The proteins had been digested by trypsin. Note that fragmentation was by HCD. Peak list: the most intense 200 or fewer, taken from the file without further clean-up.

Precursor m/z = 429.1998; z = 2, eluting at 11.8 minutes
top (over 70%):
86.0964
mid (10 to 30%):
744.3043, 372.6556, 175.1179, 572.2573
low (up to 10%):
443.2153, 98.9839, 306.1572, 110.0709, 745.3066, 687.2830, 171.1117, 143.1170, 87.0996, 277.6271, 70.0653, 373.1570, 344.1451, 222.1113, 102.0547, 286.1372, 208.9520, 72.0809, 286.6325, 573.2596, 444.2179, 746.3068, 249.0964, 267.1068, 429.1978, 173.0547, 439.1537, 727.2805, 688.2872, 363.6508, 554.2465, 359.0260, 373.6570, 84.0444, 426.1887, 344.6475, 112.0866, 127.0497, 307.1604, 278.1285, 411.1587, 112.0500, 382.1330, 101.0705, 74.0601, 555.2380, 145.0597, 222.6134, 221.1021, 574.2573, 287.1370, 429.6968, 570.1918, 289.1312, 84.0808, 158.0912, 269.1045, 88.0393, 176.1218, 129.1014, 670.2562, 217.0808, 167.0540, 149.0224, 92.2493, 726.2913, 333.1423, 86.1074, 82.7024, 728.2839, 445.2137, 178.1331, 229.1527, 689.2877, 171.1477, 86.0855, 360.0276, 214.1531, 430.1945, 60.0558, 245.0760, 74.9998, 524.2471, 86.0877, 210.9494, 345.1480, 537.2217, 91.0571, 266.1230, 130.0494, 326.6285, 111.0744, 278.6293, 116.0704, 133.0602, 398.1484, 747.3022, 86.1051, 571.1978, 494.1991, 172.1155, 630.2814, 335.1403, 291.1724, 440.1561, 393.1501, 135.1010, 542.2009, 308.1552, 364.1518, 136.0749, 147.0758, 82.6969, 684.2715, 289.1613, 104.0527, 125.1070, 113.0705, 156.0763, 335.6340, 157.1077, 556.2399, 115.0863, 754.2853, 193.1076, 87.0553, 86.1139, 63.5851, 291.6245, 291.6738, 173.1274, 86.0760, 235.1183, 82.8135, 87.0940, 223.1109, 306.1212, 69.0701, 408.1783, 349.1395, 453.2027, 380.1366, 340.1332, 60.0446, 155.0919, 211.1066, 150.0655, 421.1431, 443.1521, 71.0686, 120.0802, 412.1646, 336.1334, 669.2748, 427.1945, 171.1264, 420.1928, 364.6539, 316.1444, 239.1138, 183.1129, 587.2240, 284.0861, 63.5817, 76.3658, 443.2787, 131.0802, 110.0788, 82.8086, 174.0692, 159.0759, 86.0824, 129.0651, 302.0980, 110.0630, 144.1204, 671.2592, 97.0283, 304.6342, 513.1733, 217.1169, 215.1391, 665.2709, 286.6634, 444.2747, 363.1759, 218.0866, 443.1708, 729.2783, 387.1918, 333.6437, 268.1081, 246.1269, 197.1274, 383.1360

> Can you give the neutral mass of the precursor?
A neutral mass of 856.385 Da follows from (m/z − 1.00728) × 2.

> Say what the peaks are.
175.1179 -> y1, 306.1572 -> y2, 443.2153 -> y3, 572.2573 -> y4, 286.6325 -> y4²⁺, 687.2830 -> y5, 344.1451 -> y5²⁺, 744.3043 -> y6, 372.6556 -> y6²⁺, 171.1117 -> b2, 286.1372 -> b3, 157.1077 -> y1-H2O, 158.0912 -> y1-NH3, 289.1312 -> y2-NH3, 426.1887 -> y3-NH3, 554.2465 -> y4-H2O, 277.6271 -> y4-H2O²⁺, 669.2748 -> y5-H2O, 670.2562 -> y5-NH3, 335.1403 -> y5-H2O²⁺, 335.6340 -> y5-NH3²⁺, 726.2913 -> y6-H2O, 727.2805 -> y6-NH3, 363.6508 -> y6-H2O²⁺, 665.2709 -> b6-H2O, 143.1170 -> a2, 420.1928 -> parent-H2O²⁺, 429.1978 -> parent²⁺, 145.0597 -> int GD-CO, 173.0547 -> int GD, 217.0808 -> int DE-CO, 239.1138 -> int EH-CO, 245.0760 -> int DE, 249.0964 -> int EH-H2O, 267.1068 -> int EH, 269.1045 -> int HM, 284.0861 -> int GDE-H2O, 302.0980 -> int GDE, 380.1366 -> int EHM-H2O, 382.1330 -> int DEH, 398.1484 -> int EHM, 439.1537 -> int GDEH, 513.1733 -> int DEHM, 84.0444 -> imm(E-H2O), 86.0964 -> imm(L/I), 88.0393 -> imm(D), 102.0547 -> imm(E), 104.0527 -> imm(M), 110.0709 -> imm(H), 112.0866 -> imm(R-NH3), 111.0744 -> imm(H) iso1, 144.1204 -> a2 iso1, 172.1155 -> b2 iso1, 176.1218 -> y1 iso1, 218.0866 -> int DE-CO iso1, 268.1081 -> int EH iso1, 278.1285 -> y4-H2O²⁺ iso1, 278.6293 -> y4-H2O²⁺ iso2, 287.1370 -> y4²⁺ iso1, 307.1604 -> y2 iso1, 336.1334 -> y5-NH3²⁺ iso1, 344.6475 -> y5²⁺ iso1, 345.1480 -> y5²⁺ iso2, 364.1518 -> y6-H2O²⁺ iso1, 364.6539 -> y6-H2O²⁺ iso2, 373.1570 -> y6²⁺ iso1, 373.6570 -> y6²⁺ iso2, 383.1360 -> int DEH iso1, 427.1945 -> y3-NH3 iso1, 429.6968 -> parent²⁺ iso1, 430.1945 -> parent²⁺ iso2, 440.1561 -> int GDEH iso1, 444.2179 -> y3 iso1, 573.2596 -> y4 iso1, 671.2592 -> y5-NH3 iso1, 688.2872 -> y5 iso1, 689.2877 -> y5 iso2, 728.2839 -> y6-NH3 iso1, 745.3066 -> y6 iso1, 746.3068 -> y6 iso2

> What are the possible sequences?
* LGDEHMR (99%)